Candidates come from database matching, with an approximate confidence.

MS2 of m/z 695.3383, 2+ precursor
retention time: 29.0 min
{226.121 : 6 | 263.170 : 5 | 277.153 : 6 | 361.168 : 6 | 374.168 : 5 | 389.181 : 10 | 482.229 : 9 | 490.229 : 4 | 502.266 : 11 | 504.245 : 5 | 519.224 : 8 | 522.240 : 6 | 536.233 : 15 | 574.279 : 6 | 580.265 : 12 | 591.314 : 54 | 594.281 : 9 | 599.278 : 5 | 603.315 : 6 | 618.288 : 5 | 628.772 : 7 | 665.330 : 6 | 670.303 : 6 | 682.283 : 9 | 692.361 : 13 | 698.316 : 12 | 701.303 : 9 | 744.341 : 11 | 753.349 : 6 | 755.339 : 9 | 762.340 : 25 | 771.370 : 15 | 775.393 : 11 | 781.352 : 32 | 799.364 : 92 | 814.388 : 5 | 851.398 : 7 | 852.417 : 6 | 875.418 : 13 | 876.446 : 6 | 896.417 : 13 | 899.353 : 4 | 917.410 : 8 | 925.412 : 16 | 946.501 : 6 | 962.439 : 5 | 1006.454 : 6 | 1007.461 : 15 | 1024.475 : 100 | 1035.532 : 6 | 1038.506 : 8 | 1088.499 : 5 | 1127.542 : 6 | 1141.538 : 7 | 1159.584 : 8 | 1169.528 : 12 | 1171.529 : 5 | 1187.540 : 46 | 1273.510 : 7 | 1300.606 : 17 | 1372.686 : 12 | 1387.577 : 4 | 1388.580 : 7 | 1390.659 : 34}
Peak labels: 226.121 -> int. PQ; 277.153 -> int. YL; 389.181 -> int. PQY; 490.229 -> int. TPQY; 502.266 -> int. PQYL; 522.240 -> b5-H2O; 591.314 -> y5; 692.361 -> y6; 698.316 -> b7; 771.370 -> a8; 781.352 -> b8-H2O; 799.364 -> b8; 896.417 -> b9; 1024.475 -> b10; 1127.542 -> y11; 1169.528 -> b11-H2O; 1187.540 -> b11
Ranked matches:
* VYYGGSATPQYLA [high]
PTMs: none; Chemical formula: C65H92N14O20; Mass error: +0.6 ppm; Share of listed intensity explained: 51%; Bond coverage: 6 of 12; Specificity: one end was not made by the enzyme

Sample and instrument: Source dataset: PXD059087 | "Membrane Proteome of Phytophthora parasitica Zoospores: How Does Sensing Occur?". Species sampled: Phytophthora nicotianae. The sample: material: zoospore cell body membrane fraction; time: zoospore stage; medium: V8 liquid medium, then 2% water agar for 7 days, zoospores released in water; extract: membrane-enriched (Mem-PER), SDS-PAGE gel band in-gel tryptic digest. Proteolytic enzyme: trypsin. The instrument in this experiment was timsTOF Pro.